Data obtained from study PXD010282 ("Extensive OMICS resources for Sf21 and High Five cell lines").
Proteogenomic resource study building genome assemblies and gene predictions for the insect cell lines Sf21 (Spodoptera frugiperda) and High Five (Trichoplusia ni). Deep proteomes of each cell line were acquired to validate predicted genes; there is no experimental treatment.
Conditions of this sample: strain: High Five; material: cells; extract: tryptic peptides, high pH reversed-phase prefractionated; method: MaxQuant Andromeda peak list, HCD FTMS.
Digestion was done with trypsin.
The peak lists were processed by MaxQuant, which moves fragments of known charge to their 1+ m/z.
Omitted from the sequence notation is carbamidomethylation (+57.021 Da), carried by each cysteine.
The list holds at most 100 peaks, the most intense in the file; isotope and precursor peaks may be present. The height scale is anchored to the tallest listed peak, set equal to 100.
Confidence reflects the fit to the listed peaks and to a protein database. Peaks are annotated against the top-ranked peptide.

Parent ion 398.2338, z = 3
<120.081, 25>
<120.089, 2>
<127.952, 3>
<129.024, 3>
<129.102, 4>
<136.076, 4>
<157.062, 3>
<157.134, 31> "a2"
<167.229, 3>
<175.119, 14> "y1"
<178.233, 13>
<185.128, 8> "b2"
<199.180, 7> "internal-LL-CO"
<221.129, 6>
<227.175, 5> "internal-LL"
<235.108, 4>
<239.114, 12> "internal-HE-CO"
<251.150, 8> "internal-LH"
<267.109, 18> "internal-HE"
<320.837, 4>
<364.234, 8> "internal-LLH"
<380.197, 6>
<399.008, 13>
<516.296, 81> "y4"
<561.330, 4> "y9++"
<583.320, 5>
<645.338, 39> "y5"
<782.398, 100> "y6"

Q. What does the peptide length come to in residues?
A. 10 residues long.

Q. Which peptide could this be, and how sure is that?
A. ALLLHEPMLR
Assignment confidence: almost certain, 99%

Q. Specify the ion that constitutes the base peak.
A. At m/z 782.398: y6, corresponding to the last 6 residues (HEPMLR), charge 1+.

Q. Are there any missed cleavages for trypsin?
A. No.

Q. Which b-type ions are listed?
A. b2.

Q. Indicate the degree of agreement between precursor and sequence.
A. From the calculated m/z, 398.2339, an error of -0.2 ppm follows.